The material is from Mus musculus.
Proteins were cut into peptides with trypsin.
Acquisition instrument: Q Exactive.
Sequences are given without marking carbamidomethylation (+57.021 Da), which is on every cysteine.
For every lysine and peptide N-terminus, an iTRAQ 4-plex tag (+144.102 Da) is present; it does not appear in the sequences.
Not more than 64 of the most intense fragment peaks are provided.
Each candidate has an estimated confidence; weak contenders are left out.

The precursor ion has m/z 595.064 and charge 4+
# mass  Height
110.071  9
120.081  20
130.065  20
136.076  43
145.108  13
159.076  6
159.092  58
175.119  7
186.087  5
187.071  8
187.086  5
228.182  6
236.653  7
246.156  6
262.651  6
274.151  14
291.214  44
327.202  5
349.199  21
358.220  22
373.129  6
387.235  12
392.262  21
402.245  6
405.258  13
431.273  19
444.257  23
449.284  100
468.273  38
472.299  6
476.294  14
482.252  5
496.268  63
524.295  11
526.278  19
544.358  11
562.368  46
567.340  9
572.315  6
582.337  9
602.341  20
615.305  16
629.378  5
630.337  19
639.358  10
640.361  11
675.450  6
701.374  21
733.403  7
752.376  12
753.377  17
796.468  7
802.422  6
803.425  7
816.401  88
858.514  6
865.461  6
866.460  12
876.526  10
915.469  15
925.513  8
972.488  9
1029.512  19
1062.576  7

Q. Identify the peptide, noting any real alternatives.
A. EIGWADVGGWTGQGGSILGTK - near certain

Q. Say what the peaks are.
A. {"449.284": "y3", "816.401": "b6", "159.092": "imm W", "562.368": "y4", "291.214": "y1", "444.257": "b3", "701.374": "b5", "392.262": "y2", "602.341": "a4", "431.273": "y3-H2O", "630.337": "b4", "1029.512": "b9", "915.469": "b7", "274.151": "b1", "145.108": "tag ion", "387.235": "b2", "544.358": "y4-H2O", "876.526": "y8", "972.488": "b8", "187.071": "AD internal", "858.514": "y8-H2O", "159.076": "TG internal", "675.450": "y5", "246.156": "a1", "186.087": "GQ internal"}

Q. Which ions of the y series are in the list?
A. y1, y2, y3, y4, y5 and y8.

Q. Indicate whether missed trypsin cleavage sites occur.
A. None.

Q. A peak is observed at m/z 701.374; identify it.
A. That peak, m/z 701.374, is b5: the first 5 residues (EIGWA), charge 1+.

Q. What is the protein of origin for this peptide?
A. ATP-dependent 6-phosphofructokinase, platelet type (Pfkp, Q9WUA3), residues 459 to 479.